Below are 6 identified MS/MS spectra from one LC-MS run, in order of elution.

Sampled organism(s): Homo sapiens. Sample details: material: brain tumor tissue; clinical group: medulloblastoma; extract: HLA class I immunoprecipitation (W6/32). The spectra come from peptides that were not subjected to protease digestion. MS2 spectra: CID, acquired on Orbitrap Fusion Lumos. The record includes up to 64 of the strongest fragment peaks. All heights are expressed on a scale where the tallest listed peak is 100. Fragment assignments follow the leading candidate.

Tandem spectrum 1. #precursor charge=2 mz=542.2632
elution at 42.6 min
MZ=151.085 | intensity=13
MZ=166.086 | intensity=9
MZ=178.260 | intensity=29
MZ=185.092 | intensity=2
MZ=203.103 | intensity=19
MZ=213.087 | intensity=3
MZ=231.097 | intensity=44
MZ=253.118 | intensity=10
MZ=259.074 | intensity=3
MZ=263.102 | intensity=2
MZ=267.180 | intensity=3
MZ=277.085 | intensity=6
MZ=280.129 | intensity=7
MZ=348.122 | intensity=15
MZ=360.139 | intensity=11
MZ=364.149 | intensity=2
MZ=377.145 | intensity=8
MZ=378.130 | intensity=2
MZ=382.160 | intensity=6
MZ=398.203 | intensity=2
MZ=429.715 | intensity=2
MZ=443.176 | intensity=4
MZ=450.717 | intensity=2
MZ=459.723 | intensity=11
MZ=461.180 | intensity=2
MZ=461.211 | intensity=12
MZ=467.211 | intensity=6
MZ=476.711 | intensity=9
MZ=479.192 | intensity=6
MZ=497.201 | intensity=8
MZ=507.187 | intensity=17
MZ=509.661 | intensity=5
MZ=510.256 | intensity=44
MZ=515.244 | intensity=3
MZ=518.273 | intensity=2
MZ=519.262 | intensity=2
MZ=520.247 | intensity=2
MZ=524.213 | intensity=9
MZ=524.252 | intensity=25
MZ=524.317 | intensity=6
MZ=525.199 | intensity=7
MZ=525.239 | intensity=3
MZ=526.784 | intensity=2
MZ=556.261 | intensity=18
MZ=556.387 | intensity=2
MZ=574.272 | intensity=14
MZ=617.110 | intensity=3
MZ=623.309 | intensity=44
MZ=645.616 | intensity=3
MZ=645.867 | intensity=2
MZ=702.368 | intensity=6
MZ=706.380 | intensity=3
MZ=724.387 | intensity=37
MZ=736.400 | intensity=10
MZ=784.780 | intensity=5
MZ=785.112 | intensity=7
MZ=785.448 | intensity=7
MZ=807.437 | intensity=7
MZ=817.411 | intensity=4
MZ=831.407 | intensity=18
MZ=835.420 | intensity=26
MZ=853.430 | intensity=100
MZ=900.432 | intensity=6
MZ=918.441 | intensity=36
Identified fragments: 166.09 -> y1 +F; 253.12 -> y2 +S; 382.16 -> y3 +E; 510.26 -> y4 +K; 724.39 -> y6 +TL; 853.43 -> y7 +E; 231.10 -> b2 +TE; 360.14 -> b3 +E; 574.27 -> b5 +TL; 702.37 -> b6 +K; 831.41 -> b7 +E; 918.44 -> b8 +S; 459.72 -> b8²⁺; 364.15 -> y3-H2O; 706.38 -> y6-H2O; 835.42 -> y7-H2O; 213.09 -> b2-H2O; 443.18 -> b4-H2O; 556.26 -> b5-H2O; 900.43 -> b8-H2O; 450.72 -> b8-H2O²⁺; 203.10 -> a2
ID: TEETLKESF
Confidence in the match: 0.99
Monoisotopic mass: 1082.5132 Da
Organism: Homo sapiens

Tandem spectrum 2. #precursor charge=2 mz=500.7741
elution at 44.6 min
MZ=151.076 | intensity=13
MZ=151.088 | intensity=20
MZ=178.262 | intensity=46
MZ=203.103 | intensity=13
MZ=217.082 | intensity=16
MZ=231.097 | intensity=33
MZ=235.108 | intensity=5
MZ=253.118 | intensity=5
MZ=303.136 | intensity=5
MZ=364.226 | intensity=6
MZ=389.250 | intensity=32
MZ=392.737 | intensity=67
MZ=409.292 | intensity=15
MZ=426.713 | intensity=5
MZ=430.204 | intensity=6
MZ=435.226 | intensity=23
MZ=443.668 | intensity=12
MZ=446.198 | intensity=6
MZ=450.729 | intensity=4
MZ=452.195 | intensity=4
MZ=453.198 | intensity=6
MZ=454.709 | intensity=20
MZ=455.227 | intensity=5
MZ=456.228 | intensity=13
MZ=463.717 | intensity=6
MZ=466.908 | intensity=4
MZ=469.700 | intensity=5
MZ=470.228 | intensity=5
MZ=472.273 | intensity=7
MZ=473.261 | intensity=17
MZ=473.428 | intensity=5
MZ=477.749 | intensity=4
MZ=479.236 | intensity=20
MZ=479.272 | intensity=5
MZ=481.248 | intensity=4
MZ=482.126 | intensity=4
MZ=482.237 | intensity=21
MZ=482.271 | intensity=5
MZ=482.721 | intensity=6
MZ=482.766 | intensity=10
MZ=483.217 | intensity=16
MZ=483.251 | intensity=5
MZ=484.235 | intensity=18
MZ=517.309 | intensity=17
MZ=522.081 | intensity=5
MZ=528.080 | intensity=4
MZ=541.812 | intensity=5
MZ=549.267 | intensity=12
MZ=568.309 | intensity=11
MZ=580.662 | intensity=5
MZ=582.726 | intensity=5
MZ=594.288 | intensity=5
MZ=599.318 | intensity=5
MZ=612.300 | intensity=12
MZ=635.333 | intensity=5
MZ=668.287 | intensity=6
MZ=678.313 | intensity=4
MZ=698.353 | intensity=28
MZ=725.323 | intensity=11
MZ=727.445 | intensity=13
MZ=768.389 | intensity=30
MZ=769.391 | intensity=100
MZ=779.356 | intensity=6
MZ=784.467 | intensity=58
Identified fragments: 389.25 -> y3 +TRL; 517.31 -> y4 +Q; 727.45 -> y6 +PL; 364.23 -> y6²⁺; 784.47 -> y7 +G; 392.74 -> y7²⁺; 217.08 -> b2 +SE; 484.24 -> b5 +GPL; 612.30 -> b6 +Q; 435.23 -> b8²⁺ +TR; 594.29 -> b6-H2O; 426.71 -> b8-NH3²⁺
ID: SEGPLQTRL
Confidence in the match: 0.98
Monoisotopic mass: 999.5349 Da
Organism: Homo sapiens

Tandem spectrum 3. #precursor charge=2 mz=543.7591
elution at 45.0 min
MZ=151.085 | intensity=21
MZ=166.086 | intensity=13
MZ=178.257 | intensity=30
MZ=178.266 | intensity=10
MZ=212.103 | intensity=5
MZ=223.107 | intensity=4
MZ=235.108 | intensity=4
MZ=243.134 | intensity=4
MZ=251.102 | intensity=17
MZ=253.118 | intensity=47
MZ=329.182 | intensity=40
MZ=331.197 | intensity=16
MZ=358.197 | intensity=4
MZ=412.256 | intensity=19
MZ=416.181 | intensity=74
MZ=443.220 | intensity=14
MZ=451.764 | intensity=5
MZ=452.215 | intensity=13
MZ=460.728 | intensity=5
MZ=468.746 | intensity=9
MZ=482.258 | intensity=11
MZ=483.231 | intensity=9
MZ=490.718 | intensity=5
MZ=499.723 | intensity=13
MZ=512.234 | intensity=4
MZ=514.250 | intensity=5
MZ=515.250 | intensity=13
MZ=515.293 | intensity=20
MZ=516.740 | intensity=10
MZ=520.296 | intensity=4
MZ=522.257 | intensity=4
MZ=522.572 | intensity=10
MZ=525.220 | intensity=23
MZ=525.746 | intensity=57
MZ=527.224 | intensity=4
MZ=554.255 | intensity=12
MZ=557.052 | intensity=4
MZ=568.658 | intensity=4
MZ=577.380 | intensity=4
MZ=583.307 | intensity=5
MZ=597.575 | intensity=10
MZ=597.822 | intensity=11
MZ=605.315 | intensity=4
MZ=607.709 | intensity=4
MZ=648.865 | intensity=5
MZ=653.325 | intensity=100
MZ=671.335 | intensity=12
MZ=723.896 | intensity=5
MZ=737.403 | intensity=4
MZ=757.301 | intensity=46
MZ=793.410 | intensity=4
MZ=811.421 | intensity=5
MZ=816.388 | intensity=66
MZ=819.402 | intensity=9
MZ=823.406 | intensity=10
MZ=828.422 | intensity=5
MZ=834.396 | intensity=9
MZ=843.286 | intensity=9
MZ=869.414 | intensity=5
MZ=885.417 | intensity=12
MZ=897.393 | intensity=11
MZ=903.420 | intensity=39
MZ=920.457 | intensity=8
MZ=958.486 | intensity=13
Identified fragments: 166.09 -> y1 +F; 253.12 -> y2 +S; 416.18 -> y3 +Y; 515.25 -> y4 +V; 828.42 -> y8; 671.34 -> b7; 834.40 -> b8 +Y; 235.11 -> y2-H2O; 554.26 -> b6-H2O; 653.33 -> b7-H2O; 816.39 -> b8-H2O; 903.42 -> b9-H2O; 452.22 -> b9-H2O²⁺; 223.11 -> int YS-CO; 251.10 -> int YS
ID: EEGKGAVYSF
Confidence in the match: 0.99
Monoisotopic mass: 1085.5029 Da
Organism: Homo sapiens

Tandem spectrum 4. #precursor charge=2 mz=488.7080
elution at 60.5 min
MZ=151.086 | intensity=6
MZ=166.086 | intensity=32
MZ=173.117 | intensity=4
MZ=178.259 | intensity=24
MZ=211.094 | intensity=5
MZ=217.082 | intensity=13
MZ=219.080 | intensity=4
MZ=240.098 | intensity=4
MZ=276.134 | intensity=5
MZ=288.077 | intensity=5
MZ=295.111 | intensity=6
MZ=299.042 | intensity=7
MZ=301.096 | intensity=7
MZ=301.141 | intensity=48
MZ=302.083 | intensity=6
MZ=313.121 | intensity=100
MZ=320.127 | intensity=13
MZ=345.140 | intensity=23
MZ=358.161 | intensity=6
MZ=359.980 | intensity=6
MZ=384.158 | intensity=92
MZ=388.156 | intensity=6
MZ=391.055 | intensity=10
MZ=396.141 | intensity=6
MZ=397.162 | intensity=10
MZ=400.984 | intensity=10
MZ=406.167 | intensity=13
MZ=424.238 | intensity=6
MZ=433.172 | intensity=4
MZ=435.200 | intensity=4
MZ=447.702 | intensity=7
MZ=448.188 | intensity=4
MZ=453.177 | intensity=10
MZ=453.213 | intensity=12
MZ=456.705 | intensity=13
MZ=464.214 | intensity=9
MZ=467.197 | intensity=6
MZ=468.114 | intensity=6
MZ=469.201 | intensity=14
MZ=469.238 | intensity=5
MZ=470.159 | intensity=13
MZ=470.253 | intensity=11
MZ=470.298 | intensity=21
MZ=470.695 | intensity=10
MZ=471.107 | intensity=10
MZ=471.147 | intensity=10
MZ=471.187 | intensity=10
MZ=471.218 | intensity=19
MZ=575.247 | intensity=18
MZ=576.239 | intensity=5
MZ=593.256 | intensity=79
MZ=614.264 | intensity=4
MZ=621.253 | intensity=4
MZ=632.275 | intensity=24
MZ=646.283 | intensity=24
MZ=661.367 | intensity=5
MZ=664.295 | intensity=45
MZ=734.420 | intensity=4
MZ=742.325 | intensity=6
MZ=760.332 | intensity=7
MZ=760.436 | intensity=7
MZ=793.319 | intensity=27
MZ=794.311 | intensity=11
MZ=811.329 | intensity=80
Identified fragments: 166.09 -> y1 +F; 313.12 -> y2 +M[Oxidation]; 384.16 -> y3 +A; 632.28 -> y5 +FT; 760.33 -> y6 +Q; 217.08 -> b2 +SE; 345.14 -> b3 +Q; 593.26 -> b5 +FT; 664.30 -> b6 +A; 811.33 -> b7 +M[Oxidation]; 295.11 -> y2-H2O; 467.20 -> y4-H2O; 614.26 -> y5-H2O; 742.33 -> y6-H2O; 575.25 -> b5-H2O; 646.28 -> b6-H2O; 793.32 -> b7-H2O; 456.71 -> prec-CH4SO²⁺; 219.08 -> int AM[Oxidation]; 276.13 -> int QF; 320.13 -> int TAM[Oxidation]
ID: SEQFTAM[Oxidation]F
Confidence in the match: 0.99
Monoisotopic mass: 975.4008 Da

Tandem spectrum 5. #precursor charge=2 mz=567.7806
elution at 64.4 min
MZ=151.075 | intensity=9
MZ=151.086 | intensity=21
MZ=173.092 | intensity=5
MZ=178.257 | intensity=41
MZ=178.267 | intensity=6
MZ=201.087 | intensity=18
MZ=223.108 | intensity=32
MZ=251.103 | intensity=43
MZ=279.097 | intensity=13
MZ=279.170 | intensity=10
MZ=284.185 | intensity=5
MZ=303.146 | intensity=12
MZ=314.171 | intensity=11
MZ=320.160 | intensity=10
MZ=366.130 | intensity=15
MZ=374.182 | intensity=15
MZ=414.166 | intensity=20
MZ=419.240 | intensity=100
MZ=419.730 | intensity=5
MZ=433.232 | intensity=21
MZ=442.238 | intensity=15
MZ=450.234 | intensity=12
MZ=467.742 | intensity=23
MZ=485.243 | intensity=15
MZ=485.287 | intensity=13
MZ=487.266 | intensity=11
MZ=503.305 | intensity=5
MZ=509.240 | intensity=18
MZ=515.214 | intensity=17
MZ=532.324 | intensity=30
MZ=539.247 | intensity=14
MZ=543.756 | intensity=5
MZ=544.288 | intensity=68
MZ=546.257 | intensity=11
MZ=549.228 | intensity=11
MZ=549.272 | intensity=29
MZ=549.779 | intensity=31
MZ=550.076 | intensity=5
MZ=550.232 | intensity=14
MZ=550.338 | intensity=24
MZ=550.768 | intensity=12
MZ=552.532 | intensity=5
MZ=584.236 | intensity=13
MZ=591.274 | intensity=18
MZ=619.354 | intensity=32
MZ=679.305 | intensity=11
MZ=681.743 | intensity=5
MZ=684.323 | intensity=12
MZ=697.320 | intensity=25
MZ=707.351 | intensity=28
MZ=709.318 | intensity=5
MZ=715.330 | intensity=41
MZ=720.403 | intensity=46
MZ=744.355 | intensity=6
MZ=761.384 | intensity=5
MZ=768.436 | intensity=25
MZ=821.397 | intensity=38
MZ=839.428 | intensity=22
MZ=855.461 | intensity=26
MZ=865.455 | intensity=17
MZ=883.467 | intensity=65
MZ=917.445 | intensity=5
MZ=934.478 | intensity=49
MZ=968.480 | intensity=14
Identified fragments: 303.15 -> y2 +HF; 374.18 -> y3 +A; 487.27 -> y4 +L; 544.29 -> y5 +G; 707.35 -> y6 +Y; 821.40 -> y7 +N; 934.48 -> y8 +L; 467.74 -> y8²⁺; 201.09 -> b2 +AE; 314.17 -> b3 +L; 591.27 -> b5 +NY; 761.38 -> b7 +GL; 485.24 -> b9²⁺ +AH; 917.45 -> y8-NH3; 744.36 -> b7-NH3; 173.09 -> a2
ID: AELNYGLAHF
Confidence in the match: 0.99
Monoisotopic mass: 1133.5506 Da
Organism: Homo sapiens

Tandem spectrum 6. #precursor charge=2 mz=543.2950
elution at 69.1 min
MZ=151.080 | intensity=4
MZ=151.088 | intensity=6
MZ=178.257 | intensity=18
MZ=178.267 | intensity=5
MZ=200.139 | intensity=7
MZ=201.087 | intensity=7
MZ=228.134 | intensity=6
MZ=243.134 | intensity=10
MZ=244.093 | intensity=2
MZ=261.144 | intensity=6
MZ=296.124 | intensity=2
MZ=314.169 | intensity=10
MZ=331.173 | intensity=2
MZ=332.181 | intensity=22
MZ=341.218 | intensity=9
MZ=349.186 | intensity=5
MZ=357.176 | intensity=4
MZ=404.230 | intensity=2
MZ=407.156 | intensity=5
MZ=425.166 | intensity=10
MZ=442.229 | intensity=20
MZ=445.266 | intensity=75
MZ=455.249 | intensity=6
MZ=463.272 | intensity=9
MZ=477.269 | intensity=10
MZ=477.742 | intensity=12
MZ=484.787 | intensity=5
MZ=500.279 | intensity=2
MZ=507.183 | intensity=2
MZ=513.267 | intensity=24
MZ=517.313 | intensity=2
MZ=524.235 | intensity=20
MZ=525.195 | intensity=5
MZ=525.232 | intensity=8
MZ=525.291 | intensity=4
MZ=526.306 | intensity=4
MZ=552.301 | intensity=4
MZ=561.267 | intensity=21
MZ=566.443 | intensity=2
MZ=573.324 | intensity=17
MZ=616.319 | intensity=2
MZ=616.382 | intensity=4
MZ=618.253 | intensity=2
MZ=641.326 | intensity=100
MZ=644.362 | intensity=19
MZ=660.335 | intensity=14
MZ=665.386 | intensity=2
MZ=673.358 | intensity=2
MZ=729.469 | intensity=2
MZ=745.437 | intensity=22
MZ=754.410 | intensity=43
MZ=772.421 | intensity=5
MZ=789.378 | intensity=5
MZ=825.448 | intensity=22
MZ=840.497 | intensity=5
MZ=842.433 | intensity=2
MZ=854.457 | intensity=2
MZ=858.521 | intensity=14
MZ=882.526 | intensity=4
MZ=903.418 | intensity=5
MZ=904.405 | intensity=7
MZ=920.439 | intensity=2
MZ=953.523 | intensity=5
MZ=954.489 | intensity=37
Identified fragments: 261.14 -> y2 +EL; 332.18 -> y3 +A; 445.27 -> y4 +I; 573.32 -> y5 +Q; 644.36 -> y6 +A; 772.42 -> y7 +Q; 201.09 -> b2 +AE; 314.17 -> b3 +L; 442.23 -> b4 +Q; 513.27 -> b5 +A; 641.33 -> b6 +Q; 754.41 -> b7 +I; 825.45 -> b8 +A; 954.49 -> b9 +E; 243.13 -> y2-H2O
ID: AELQAQIAEL
Confidence in the match: 0.99
Monoisotopic mass: 1084.5764 Da
Organism: Homo sapiens